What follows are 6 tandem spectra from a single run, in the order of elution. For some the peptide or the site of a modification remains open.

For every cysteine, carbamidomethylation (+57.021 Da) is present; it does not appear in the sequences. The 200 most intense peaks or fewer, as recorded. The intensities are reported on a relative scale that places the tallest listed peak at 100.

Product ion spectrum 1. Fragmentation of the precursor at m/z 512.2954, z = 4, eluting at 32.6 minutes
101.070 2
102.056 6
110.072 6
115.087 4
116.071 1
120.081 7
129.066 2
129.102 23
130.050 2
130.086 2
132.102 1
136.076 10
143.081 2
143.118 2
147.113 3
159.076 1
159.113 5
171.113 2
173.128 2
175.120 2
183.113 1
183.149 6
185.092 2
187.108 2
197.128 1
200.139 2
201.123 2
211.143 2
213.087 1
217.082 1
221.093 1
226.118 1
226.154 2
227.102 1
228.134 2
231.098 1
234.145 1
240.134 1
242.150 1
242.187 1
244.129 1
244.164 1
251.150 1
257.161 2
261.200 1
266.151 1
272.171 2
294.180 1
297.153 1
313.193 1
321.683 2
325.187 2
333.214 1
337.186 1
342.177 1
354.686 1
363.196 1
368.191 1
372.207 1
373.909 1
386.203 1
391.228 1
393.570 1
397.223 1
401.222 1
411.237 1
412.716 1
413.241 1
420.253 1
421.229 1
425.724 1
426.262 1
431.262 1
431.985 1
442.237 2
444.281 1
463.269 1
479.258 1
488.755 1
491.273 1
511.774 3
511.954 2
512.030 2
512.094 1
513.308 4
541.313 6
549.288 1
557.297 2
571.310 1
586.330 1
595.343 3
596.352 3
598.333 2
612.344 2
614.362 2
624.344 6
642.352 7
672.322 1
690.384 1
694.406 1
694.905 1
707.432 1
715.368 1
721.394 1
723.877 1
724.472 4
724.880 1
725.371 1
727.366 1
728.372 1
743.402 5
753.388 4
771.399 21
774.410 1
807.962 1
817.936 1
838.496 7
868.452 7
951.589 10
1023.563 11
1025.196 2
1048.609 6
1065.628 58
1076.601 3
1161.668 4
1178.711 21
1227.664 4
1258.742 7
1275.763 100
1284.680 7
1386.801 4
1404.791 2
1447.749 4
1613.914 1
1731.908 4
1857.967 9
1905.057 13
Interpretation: GVREVTEPLNLNPAKRPR [99%]
Precursor error: +1.5 ppm | Intensity explained: 67% | Observed mass: 2045.152 Da | Order taken from the database: G1-R3, P13-R16
Interpreted peaks:
m/z 175.120: y1
m/z 272.171: y2
m/z 724.472: y6
m/z 838.496: y7
m/z 951.589: y8
m/z 1065.628: y9
m/z 1178.711: y10
m/z 393.570: y10^3
m/z 1275.763: y11
m/z 1404.791: y12
m/z 313.193: b3
m/z 442.237: b4
m/z 541.313: b5
m/z 642.352: b6
m/z 321.683: b6^2
m/z 771.399: b7
m/z 386.203: b7^2
m/z 868.452: b8
m/z 491.273: b9^2
m/z 707.432: y6-NH3
m/z 411.237: y7-NH3^2
m/z 1048.609: y9-NH3
m/z 1161.668: y10-NH3
m/z 1258.742: y11-NH3
m/z 1386.801: y12-H2O
m/z 694.406: y12-NH3^2
m/z 624.344: b6-H2O
m/z 753.388: b7-H2O
m/z 425.724: b8-H2O^2
m/z 129.102: a2
m/z 614.362: a6
m/z 743.402: a7
m/z 173.128: int. VT-CO
m/z 183.113: int. VT-H2O
m/z 183.149: int. PL-CO
m/z 200.139: int. AK
m/z 201.123: int. VT
m/z 211.143: int. PL
m/z 213.087: int. TE-H2O
m/z 227.102: int. EP
m/z 228.134: int. LN
m/z 231.098: int. TE
m/z 325.187: int. PLN
m/z 342.177: int. NLN
m/z 102.056: imm. E
m/z 694.905: y12-NH3^2 13C

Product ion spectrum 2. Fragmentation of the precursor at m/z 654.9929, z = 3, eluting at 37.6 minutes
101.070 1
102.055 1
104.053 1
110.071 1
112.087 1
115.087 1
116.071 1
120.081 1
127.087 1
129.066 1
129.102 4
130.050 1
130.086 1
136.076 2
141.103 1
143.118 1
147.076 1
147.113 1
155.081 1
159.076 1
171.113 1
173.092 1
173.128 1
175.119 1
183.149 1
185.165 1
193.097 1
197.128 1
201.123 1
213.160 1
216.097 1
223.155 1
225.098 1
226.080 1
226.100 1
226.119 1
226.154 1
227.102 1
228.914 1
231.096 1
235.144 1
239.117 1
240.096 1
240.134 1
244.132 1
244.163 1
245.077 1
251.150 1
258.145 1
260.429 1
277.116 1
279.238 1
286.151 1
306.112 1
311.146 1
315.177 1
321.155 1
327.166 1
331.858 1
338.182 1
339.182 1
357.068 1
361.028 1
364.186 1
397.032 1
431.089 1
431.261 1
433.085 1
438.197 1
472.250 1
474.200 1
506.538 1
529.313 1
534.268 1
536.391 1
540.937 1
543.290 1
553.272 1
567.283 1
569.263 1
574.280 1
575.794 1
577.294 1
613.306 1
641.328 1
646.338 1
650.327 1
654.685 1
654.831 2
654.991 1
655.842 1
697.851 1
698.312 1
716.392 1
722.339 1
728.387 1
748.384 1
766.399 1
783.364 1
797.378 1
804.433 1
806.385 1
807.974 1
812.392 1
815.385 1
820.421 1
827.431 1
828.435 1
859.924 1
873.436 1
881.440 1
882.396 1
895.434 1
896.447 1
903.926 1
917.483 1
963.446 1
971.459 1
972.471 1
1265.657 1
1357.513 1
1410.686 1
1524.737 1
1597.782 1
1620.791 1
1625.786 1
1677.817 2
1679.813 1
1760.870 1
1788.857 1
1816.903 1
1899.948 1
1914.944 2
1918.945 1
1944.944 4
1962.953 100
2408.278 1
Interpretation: [+42.0106]-SRGPEEVNRLTENTYR [60%]; or another sequence or form [40%]
Observed mass: 1961.957 Da
Interpreted peaks:
m/z 175.119: y1
m/z 338.182: y2
m/z 553.272: y4
m/z 783.364: y6
m/z 896.447: y7
m/z 1265.657: y10
m/z 697.851: y11^2
m/z 1620.791: y13
m/z 540.937: y13^3
m/z 1677.817: y14
m/z 130.050: b1
m/z 286.151: b2
m/z 569.263: b5
m/z 698.312: b6
m/z 797.378: b7
m/z 534.268: b9^2
m/z 641.328: b11^2
m/z 1410.686: b12
m/z 1524.737: b13
m/z 1625.786: b14
m/z 1788.857: b15
m/z 321.155: y2-NH3
m/z 1816.903: y15-NH3
m/z 102.055: a1
m/z 315.177: a3
m/z 1597.782: a14
m/z 654.991: precursor^3
m/z 1962.953: precursor
m/z 112.087: imm. R-NH3
m/z 136.076: imm. Y
m/z 339.182: y2 13C

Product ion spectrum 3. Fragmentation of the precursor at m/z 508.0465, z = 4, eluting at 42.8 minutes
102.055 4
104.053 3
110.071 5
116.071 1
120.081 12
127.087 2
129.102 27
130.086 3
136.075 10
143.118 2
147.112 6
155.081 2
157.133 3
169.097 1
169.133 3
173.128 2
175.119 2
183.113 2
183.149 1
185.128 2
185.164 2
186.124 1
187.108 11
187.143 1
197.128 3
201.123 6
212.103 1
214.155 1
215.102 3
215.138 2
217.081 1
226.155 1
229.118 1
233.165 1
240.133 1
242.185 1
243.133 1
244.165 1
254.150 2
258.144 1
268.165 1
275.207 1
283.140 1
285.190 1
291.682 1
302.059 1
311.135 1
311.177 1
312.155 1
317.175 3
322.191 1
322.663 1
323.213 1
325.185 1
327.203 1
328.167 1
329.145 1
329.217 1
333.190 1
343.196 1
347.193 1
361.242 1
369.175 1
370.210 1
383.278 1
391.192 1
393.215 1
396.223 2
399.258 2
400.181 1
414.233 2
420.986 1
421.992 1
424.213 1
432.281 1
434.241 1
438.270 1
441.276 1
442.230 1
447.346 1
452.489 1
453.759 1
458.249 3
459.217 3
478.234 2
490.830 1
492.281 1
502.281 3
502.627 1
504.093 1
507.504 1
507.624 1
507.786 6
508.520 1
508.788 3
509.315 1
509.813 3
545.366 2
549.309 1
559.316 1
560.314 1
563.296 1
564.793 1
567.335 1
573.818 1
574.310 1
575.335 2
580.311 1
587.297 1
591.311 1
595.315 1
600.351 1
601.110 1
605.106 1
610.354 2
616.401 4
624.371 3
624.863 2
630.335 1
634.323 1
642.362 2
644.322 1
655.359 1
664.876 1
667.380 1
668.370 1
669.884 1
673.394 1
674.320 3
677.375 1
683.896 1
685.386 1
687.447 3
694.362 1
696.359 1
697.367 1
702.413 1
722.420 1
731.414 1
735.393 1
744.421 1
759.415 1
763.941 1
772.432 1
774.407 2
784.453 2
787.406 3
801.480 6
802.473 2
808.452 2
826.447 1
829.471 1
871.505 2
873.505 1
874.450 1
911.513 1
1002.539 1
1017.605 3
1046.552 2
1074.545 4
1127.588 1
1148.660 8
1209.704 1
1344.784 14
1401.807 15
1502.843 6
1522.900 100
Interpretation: LATQLTGPVMPIRNVYKK [99%]
Precursor error: +0.7 ppm | Intensity explained: 28% | Observed mass: 2028.157 Da | Order taken from the database: L1-A2, T3-Q4, P11-V15
Interpreted peaks:
m/z 147.112: y1
m/z 275.207: y2
m/z 438.270: y3
m/z 1017.605: y8
m/z 1148.660: y9
m/z 624.371: y10^2
m/z 1344.784: y11
m/z 1401.807: y12
m/z 1502.843: y13
m/z 185.128: b2
m/z 414.233: b4
m/z 685.386: b7
m/z 129.102: y1-H2O
m/z 130.086: y1-NH3
m/z 268.165: b3-H2O
m/z 396.223: b4-H2O
m/z 610.354: b6-H2O
m/z 667.380: b7-H2O
m/z 668.370: b7-NH3
m/z 157.133: a2
m/z 254.150: int. GPV
m/z 325.185: int. TQL-H2O
m/z 328.167: int. PVM
m/z 343.196: int. TQL
m/z 104.053: imm. M
m/z 136.075: imm. Y

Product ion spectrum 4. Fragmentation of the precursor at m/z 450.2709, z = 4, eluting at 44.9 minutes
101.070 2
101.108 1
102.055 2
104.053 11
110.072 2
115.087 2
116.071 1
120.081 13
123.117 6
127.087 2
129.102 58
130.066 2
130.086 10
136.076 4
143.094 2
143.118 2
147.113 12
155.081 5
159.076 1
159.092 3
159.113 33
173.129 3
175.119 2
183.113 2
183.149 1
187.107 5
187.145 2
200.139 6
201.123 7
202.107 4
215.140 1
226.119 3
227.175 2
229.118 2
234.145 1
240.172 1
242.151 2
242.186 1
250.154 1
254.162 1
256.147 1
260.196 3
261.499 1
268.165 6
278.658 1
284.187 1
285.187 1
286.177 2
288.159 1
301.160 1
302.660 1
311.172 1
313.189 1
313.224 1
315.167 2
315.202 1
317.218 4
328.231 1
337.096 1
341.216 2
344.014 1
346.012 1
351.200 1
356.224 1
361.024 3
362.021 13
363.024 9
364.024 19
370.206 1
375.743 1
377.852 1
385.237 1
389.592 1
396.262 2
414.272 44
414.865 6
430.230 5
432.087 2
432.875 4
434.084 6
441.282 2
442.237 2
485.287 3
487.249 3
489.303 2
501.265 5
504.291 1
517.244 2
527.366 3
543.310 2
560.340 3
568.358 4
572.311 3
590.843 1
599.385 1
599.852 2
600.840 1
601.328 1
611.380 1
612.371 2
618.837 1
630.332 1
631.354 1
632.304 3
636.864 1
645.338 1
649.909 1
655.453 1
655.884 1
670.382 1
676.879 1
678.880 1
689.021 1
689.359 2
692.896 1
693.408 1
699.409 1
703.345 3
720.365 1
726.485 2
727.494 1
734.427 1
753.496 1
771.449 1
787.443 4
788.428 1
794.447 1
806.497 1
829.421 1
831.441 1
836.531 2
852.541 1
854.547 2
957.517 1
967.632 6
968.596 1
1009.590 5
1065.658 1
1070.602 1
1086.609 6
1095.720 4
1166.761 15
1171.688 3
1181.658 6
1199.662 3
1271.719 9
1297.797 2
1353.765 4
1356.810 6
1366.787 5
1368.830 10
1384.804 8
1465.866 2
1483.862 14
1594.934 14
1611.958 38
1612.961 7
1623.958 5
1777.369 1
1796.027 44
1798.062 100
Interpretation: SVKDAMAKIQAKIPGLK [99%]
Precursor error: -0.1 ppm | Intensity explained: 61% | Observed mass: 1797.054 Da | Order taken from the database: S1-V2
Interpreted peaks:
m/z 147.113: y1
m/z 260.196: y2
m/z 317.218: y3
m/z 159.113: y3^2
m/z 414.272: y4
m/z 655.453: y6
m/z 328.231: y6^2
m/z 726.485: y7
m/z 854.547: y8
m/z 967.632: y9
m/z 1095.720: y10
m/z 1166.761: y11
m/z 389.592: y11^3
m/z 1297.797: y12
m/z 1368.830: y13
m/z 1483.862: y14
m/z 1611.958: y15
m/z 187.107: b2
m/z 315.202: b3
m/z 430.230: b4
m/z 501.265: b5
m/z 632.304: b6
m/z 703.345: b7
m/z 831.441: b8
m/z 572.311: b11^2
m/z 1271.719: b12
m/z 1384.804: b13
m/z 692.896: b13^2
m/z 129.102: y1-H2O
m/z 130.086: y1-NH3
m/z 242.186: y2-H2O
m/z 396.262: y4-H2O
m/z 1465.866: y14-H2O
m/z 1594.934: y15-NH3
m/z 1366.787: b13-H2O
m/z 1356.810: a13
m/z 1798.062: precursor
m/z 268.165: int. IPG
m/z 313.189: int. IQA
m/z 313.224: int. AKI
m/z 315.167: int. KDA
m/z 441.282: int. AKIQ
m/z 101.070: imm. Q
m/z 101.108: imm. K
m/z 104.053: imm. M
m/z 727.494: y7 13C
m/z 1612.961: y15 13C

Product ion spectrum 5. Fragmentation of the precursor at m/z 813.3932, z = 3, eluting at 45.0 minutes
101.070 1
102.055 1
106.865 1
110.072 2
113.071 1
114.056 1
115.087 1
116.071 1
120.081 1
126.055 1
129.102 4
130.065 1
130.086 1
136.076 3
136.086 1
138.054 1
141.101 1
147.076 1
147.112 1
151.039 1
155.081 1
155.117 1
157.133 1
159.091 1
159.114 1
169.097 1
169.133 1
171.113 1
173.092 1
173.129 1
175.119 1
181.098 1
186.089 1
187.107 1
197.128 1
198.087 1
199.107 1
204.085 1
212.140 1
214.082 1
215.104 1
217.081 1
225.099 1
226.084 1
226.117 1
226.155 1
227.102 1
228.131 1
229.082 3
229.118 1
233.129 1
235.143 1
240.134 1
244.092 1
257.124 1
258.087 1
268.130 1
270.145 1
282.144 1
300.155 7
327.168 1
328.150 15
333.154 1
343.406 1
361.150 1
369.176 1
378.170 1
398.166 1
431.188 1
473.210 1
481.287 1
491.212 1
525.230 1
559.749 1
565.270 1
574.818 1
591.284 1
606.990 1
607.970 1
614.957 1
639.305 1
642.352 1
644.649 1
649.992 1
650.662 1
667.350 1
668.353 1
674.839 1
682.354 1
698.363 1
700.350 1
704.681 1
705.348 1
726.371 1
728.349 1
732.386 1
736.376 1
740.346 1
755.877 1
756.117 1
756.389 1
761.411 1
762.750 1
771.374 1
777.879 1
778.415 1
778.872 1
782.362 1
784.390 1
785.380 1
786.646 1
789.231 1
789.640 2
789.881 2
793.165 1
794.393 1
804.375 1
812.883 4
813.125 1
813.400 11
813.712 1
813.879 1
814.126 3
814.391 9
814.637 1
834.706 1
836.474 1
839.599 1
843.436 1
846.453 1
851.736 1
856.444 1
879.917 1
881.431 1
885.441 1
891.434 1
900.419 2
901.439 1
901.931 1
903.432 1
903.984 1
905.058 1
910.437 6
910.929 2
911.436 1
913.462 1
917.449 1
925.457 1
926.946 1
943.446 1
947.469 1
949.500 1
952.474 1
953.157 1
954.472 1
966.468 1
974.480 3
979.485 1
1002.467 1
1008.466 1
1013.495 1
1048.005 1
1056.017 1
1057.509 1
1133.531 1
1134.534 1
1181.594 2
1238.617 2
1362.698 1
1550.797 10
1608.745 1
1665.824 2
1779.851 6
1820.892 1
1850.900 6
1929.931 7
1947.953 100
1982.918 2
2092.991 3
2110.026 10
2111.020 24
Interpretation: [+42.0106]-ADVYPANDSTASQDVANRFARK [90%]
Precursor error: -1.8 ppm | Intensity explained: 64% | Observed mass: 2437.158 Da | Order taken from the database: T10-D14, V15-R21
Interpreted peaks:
m/z 147.112: y1
m/z 481.287: y8^2
m/z 732.386: y13^2
m/z 1550.797: y14
m/z 1665.824: y15
m/z 1779.851: y16
m/z 1850.900: y17
m/z 1947.953: y18
m/z 974.480: y18^2
m/z 2111.020: y19
m/z 1056.017: y19^2
m/z 114.056: b1
m/z 229.082: b2
m/z 328.150: b3
m/z 491.212: b4
m/z 129.102: y1-H2O
m/z 130.086: y1-NH3
m/z 881.431: y16-H2O^2
m/z 917.449: y17-NH3^2
m/z 1929.931: y18-H2O
m/z 2092.991: y19-H2O
m/z 300.155: a3
m/z 141.101: int. PA-CO
m/z 155.081: int. TA-H2O
m/z 169.097: int. PA
m/z 171.113: int. VA
m/z 173.092: int. TA
m/z 186.089: int. AN
m/z 187.107: int. DV-CO
m/z 215.104: int. DV
m/z 244.092: int. QD
m/z 398.166: int. PAND
m/z 101.070: imm. Q
m/z 120.081: imm. F
m/z 136.076: imm. Y

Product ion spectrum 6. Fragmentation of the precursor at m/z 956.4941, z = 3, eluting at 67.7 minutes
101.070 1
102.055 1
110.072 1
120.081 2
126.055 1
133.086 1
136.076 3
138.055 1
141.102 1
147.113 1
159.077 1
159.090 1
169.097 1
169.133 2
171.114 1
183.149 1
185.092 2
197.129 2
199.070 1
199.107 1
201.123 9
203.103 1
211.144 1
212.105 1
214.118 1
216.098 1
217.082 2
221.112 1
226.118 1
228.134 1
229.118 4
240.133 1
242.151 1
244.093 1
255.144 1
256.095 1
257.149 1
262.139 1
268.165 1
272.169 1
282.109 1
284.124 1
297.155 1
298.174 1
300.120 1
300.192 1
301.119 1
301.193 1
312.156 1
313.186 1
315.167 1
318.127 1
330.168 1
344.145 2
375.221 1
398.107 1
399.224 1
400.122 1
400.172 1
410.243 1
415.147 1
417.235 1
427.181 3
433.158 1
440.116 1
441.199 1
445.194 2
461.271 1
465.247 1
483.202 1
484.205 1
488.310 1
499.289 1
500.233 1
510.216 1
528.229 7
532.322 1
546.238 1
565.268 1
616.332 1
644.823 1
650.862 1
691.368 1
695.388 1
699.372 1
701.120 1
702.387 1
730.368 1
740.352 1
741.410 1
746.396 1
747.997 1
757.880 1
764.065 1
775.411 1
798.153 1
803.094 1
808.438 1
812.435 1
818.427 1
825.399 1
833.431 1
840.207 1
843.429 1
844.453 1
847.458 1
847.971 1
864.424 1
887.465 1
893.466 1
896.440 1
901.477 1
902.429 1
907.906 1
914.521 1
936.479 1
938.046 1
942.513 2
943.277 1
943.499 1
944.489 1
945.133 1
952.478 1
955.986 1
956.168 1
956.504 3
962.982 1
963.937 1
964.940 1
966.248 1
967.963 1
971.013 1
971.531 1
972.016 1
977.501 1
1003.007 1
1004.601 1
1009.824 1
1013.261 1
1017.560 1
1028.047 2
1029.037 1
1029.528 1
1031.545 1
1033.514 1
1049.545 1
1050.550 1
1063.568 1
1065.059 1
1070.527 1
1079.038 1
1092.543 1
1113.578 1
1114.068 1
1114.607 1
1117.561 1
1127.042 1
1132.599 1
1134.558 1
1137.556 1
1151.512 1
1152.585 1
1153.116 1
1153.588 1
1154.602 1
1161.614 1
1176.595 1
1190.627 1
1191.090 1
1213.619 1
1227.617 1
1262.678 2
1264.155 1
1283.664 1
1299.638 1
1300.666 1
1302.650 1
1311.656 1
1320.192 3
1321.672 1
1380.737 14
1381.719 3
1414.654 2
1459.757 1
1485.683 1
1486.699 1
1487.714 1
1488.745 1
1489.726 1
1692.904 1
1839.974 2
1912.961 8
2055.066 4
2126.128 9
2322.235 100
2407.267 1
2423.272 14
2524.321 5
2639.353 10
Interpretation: DIDTTPVANTFGRVPPSYQLYFIPR [90%]
Precursor error: -1.7 ppm | Intensity explained: 73% | Observed mass: 2866.460 Da | Order taken from the database: D1-I2, P6-V7, G12-V14, P16-L20, F22-I23, P24-R25
Interpreted peaks:
m/z 272.169: y2
m/z 532.322: y4
m/z 695.388: y5
m/z 1283.664: y10
m/z 1380.737: y11
m/z 1692.904: y14
m/z 1839.974: y15
m/z 971.013: y16^2
m/z 2055.066: y17
m/z 1028.047: y17^2
m/z 2126.128: y18
m/z 1063.568: y18^2
m/z 2322.235: y20
m/z 1161.614: y20^2
m/z 2423.272: y21
m/z 2524.321: y22
m/z 1262.678: y22^2
m/z 2639.353: y23
m/z 1320.192: y23^2
m/z 229.118: b2
m/z 344.145: b3
m/z 445.194: b4
m/z 546.238: b5
m/z 255.144: y2-NH3
m/z 1153.116: y20-NH3^2
m/z 1311.656: y23-NH3^2
m/z 427.181: b4-H2O
m/z 528.229: b5-H2O
m/z 201.123: a2
m/z 169.133: int. PV-CO
m/z 171.114: int. VA
m/z 183.149: int. IP-CO
m/z 185.092: int. PS
m/z 197.129: int. PV
m/z 199.070: int. DT-H2O
m/z 199.107: int. TP
m/z 203.103: int. TT
m/z 211.144: int. IP
m/z 216.098: int. NT
m/z 217.082: int. DT
m/z 242.151: int. QL
m/z 268.165: int. PVA
m/z 298.174: int. TPV
m/z 300.120: int. DTT-H2O
m/z 312.156: int. IDT-H2O
m/z 318.127: int. DTT
m/z 330.168: int. IDT
m/z 399.224: int. TTPV
m/z 101.070: imm. Q
m/z 120.081: imm. F
m/z 136.076: imm. Y

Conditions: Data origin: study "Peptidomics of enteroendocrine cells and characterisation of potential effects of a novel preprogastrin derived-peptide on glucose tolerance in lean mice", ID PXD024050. Biological source: Mus musculus. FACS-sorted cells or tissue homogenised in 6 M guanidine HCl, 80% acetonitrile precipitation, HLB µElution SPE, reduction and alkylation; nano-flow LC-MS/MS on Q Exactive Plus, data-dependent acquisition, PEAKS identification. Proteolytic enzyme: trypsin.